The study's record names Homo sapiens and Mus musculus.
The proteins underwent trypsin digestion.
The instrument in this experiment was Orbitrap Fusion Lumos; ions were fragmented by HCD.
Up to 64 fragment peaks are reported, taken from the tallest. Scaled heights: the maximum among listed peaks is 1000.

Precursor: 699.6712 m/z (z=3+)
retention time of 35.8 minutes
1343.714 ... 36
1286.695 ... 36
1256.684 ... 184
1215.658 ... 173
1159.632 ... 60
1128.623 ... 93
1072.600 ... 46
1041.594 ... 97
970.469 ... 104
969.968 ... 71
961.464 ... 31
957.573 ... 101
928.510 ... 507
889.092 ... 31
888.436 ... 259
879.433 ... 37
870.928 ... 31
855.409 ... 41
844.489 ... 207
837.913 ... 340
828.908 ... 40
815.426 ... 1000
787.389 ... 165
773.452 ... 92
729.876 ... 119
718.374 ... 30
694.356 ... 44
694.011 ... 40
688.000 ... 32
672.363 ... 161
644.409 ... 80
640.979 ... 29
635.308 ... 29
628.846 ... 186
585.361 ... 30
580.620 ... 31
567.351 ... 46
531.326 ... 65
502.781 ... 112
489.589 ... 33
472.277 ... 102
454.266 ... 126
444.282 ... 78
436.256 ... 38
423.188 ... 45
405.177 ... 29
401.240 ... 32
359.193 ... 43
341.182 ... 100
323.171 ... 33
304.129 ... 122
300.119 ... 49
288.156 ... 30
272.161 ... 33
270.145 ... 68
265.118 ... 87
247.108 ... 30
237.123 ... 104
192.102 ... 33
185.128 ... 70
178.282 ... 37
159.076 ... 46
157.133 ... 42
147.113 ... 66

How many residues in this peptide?
A total of 19 residues.

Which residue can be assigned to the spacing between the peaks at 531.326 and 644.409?
It works out to 113.083, which fits leucine or isoleucine (L/I) (residue mass 113.084).

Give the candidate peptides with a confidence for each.
GTYTTDDSPSDIAEIRLDK
ID confidence: 99%
Other possibilities: none close

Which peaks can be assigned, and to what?
837.913 y(15)²⁺; 888.436 y(16)²⁺; 844.489 y(7); 628.846 y(11)²⁺; 1256.684 y(11); 787.389 y(14)²⁺; 672.363 y(12)²⁺; 304.129 b(3)-H2O; 729.876 y(13)²⁺; 237.123 int. TY-CO; 970.469 y(17)²⁺+i; 957.573 y(8); 773.452 y(6); 265.118 int. TY; 644.409 y(5); 969.968 y(17)²⁺; 147.113 y(1); 531.326 y(4); 1159.632 y(10); 300.119 int. DSP; 159.076 b(2); 1072.600 y(9); 423.188 b(4); 828.908 y(15)-H2O²⁺; 879.433 y(16)-H2O²⁺; 1343.714 y(12); 247.108 int. TY-H2O; 405.177 b(4)-H2O
Another precursor seems to contribute: LASSILPNGAESLK, charge 2, m/z 700.39; its peaks: 185.128 b(2); 272.161 b(3); 359.193 b(4); 472.277 b(5); 585.361 b(6); 718.374 y(7); 815.426 y(8); 928.510 y(9); 1041.594 y(10); 1128.623 y(11); 1215.658 y(12); 1286.695 y(13)